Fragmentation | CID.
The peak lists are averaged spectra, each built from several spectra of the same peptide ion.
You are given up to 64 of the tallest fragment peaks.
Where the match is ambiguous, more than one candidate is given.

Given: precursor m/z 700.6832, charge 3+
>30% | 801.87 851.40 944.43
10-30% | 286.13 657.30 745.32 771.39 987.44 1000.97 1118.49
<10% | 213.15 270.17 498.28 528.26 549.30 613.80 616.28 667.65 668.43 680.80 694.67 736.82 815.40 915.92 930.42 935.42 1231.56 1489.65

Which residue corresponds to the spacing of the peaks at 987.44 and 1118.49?
Spacing 131.05 -> methionine (M), residue mass 131.04.

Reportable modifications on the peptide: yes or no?
Modifications to report: none.

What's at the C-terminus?
K (lysine).

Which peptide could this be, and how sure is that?
VLGEVIEEIMGDHEMLTGK, high, 99%

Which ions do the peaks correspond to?
y17++ = 944.43, y14++ = 801.87, y15++ = 851.40, y13++ = 745.32, y18++ = 1000.97, y9 = 987.44, y10 = 1118.49, int GEV = 286.13, y8 = 930.42, y13-NH3++ = 736.82, y12++ = 680.80, y18+++ = 667.65, y16++ = 915.92, y11++ = 616.28, b3 = 270.17, y7 = 815.40, b2 = 213.15, y11 = 1231.56, y5 = 549.30, b5 = 498.28, y17-H2O++ = 935.42, y13 = 1489.65, p-H2O+++ = 694.67